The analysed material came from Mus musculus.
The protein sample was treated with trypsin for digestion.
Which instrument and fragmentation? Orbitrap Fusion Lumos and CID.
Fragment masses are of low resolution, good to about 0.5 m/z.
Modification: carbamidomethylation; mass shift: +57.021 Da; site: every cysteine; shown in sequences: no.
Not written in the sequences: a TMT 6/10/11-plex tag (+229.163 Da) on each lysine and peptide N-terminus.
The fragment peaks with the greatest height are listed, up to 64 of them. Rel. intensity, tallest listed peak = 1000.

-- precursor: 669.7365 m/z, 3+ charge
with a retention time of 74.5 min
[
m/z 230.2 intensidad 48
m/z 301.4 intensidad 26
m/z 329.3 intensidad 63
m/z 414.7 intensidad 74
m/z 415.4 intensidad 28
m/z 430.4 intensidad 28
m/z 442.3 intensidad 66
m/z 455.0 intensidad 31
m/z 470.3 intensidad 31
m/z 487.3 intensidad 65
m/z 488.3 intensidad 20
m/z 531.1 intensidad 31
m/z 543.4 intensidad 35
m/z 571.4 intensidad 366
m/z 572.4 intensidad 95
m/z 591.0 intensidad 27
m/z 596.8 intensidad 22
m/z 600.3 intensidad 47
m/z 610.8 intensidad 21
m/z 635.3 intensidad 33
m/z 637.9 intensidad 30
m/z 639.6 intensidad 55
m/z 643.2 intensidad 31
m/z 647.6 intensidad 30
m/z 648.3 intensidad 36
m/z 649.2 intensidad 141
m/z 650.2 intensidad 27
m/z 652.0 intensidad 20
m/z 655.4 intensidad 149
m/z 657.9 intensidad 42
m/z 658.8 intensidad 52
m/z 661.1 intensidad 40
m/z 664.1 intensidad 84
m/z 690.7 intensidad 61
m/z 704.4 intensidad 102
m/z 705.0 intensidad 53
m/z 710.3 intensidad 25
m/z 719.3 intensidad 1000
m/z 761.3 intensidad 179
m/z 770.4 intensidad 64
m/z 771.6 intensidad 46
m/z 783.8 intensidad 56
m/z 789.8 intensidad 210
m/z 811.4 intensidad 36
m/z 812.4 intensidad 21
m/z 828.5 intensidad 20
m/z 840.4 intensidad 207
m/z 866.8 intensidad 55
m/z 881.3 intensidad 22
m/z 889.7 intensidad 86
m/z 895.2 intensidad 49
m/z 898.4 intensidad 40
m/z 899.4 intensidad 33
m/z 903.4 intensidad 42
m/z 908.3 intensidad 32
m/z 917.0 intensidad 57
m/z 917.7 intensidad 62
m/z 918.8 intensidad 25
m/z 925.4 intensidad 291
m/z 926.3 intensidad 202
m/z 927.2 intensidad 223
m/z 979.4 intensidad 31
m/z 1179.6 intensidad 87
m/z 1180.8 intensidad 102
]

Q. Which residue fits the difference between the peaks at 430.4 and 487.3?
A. The peaks are 56.9 apart, matching glycine (G) with residue mass 57.0.

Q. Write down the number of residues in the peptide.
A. 17 residues in total.

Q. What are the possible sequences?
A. VLETRPALQGLLGPGTR
Confidence: firm

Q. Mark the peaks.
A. 329.3 [b1] | 414.7 [b5^2+] | 430.4 [y4] | 442.3 [b2] | 470.3 [y5-NH3] | 487.3 [y5] | 488.3 [y5 13C] | 543.4 [a3] | 571.4 [b3] | 572.4 [b3 13C] | 600.3 [y6] | 664.1 [prec-H2O^3+] | 704.4 [b11^2+] | 719.3 [y14^2+] | 761.3 [b12^2+] | 770.4 [y8] | 789.8 [b13^2+] | 828.5 [b5] | 840.4 [y16^2+] | 917.0 [b16^2+] | 925.4 [b6] | 926.3 [b6 13C] | 1179.6 [y12]

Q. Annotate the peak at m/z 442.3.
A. The ion observed at m/z 442.3 is b2. It represents the first 2 residues (VL), charge 1+.

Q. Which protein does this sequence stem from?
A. Peroxisomal ATPase PEX6 (Pex6, Q99LC9), residues 138 to 154.

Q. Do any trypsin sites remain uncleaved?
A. No, none.